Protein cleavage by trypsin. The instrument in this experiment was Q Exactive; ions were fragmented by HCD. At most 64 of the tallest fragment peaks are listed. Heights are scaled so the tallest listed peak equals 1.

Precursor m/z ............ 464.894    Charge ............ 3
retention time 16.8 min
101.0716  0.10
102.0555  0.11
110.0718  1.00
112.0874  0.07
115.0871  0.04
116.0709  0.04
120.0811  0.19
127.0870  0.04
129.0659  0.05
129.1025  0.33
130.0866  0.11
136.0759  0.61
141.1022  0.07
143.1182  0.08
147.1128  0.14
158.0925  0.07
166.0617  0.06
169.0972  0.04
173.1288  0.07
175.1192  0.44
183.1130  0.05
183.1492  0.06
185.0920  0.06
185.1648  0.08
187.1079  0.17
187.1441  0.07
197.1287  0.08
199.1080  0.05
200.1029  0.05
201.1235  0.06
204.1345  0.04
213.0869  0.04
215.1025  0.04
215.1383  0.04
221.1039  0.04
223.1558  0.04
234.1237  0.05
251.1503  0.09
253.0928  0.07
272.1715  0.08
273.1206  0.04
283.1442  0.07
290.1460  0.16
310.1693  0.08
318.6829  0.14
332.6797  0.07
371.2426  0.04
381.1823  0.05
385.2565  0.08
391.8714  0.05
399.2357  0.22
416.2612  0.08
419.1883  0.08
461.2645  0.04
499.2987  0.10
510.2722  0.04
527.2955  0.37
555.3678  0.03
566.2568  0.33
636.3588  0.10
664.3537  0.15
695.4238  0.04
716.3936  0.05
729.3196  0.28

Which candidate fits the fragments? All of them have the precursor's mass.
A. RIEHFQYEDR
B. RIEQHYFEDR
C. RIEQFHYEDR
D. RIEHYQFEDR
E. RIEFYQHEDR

B = RIEQHYFEDR. How many b and y ions does each candidate match? 4 for A, 9 for B, 5 for C, 5 for D and 4 for E.

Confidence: 99%
Fragment ions:
mz,ion
175.12,y1
290.15,y2
419.19,y3
566.26,y4
729.32,y5
399.24,b3
527.30,b4
664.35,b5
332.68,b5²⁺
158.09,y1-NH3
273.12,y2-NH3
127.09,b2-NH3²⁺
510.27,b4-NH3
371.24,a3
499.30,a4
636.36,a5
101.07,immonium Q
102.06,immonium E
110.07,immonium H
112.09,immonium R-NH3
120.08,immonium F
136.08,immonium Y